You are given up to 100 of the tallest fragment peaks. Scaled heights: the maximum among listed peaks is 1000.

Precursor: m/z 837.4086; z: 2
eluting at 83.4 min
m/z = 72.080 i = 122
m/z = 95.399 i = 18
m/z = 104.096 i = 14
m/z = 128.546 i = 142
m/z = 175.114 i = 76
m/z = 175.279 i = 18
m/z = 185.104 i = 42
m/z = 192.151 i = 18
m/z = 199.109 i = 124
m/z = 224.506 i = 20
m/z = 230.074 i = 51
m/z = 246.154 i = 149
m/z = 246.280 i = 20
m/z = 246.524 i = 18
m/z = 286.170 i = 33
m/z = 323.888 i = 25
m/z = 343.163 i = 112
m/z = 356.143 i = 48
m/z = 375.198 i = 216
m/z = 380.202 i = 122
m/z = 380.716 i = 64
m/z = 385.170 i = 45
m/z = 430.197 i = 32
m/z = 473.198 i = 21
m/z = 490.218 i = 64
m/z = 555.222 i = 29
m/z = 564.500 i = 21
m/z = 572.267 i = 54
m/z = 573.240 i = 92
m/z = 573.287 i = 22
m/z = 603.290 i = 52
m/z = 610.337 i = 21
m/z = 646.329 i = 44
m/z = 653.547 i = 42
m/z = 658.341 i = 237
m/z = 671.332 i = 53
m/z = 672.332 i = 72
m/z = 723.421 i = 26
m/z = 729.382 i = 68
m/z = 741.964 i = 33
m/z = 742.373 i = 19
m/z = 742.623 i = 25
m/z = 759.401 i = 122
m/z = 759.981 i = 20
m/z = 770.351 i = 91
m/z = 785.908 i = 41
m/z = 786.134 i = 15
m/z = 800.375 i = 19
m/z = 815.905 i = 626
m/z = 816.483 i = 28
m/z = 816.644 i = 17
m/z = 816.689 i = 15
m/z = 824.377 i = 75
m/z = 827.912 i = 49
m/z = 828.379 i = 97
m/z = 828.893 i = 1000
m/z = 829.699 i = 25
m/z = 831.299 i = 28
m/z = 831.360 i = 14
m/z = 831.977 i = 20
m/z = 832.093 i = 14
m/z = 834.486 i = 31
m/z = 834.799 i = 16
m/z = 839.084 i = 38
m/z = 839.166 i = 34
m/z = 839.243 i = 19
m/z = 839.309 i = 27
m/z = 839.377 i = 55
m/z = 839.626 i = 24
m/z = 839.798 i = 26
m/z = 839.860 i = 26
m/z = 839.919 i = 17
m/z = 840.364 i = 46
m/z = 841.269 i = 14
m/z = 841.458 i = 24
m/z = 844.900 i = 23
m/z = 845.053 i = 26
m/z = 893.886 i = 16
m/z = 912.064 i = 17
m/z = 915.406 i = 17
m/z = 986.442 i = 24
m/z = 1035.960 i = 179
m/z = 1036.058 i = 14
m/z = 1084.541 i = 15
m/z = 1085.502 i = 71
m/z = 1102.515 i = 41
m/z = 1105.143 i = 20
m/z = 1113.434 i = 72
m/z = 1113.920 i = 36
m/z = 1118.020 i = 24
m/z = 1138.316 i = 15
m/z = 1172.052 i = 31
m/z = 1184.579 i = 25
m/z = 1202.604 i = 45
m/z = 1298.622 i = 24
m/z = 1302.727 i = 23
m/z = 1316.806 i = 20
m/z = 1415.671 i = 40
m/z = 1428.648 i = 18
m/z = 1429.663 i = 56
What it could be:
1. [Carbamyl]-SLDNVVEDIRDEAR - 0.90
PTMs: carbamylation on the N-terminus
Mass error: +0.6 ppm
Explained intensity: 40%
Backbone bonds with an ion: 10 of 13
From protein: A-type ATP synthase subunit E (atpE, I3R1C8)
Protein positions: 2-15
Taxon: Haloferax mediterranei
Observed mass: 1672.803 Da
Order not fixed by the main ion series: S1-D3, A13-R14
Ions assigned: 246.154 [y2], 375.198 [y3], 490.218 [y4], 646.329 [y5], 759.401 [y6], 658.341 [y11++], 473.198 [b4], 572.267 [b5], 671.332 [b6], 800.375 [b7], 915.406 [b8], 1184.579 [b10], 1428.648 [b12], 742.373 [y6-NH3], 986.442 [y8-NH3], 1084.541 [y9-H2O], 1085.502 [y9-NH3], 1298.622 [y11-NH3], 828.893 [parent-NH3++], 343.163 [int LDN], 72.080 [immonium V]

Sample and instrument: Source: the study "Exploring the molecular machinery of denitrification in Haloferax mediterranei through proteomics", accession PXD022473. In terms of species, the sample is from Haloferax mediterranei ATCC 33500. The sample: strain: R-4 (ATCC 33500); material: membrane fraction (detergent micelles); genotype: wild type; treatment: anaerobic with 50 mM nitrate (denitrifying); time: 6 days anaerobic incubation; medium: 20% salt water with 0.5% yeast extract; extract: Triton X-100 solubilised membrane proteins; method: reversed-phase peptide LC, positive ESI QTOF, Auto MS/MS. The proteins had been digested by trypsin. Spectra were acquired by CID fragmentation.